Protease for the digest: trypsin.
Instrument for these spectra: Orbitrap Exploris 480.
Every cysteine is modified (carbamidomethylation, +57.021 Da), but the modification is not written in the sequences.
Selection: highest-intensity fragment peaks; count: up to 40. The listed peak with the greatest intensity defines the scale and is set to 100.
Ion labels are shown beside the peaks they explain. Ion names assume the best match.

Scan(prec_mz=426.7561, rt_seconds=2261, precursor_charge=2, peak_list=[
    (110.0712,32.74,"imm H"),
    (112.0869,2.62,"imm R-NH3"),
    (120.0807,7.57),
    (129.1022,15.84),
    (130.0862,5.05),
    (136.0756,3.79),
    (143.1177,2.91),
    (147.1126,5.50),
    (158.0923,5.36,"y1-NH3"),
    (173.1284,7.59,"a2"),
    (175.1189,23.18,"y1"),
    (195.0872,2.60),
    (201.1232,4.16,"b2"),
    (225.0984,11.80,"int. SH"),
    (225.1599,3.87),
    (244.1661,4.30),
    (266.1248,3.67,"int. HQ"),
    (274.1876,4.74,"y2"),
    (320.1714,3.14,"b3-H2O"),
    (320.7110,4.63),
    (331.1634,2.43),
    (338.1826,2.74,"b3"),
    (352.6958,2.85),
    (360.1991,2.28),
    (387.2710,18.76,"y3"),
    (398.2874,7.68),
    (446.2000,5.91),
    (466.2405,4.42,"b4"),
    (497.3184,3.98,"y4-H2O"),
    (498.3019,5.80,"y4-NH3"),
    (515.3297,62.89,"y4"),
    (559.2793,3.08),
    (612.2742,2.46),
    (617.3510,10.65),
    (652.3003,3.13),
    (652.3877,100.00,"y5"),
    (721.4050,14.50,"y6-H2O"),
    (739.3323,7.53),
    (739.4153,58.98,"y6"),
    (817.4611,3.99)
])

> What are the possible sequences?
LSHQLVR, probability 0.99

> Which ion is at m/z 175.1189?
m/z 175.1189 is identified as y1, representing the last residue (R), charge 1+.

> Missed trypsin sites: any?
Zero.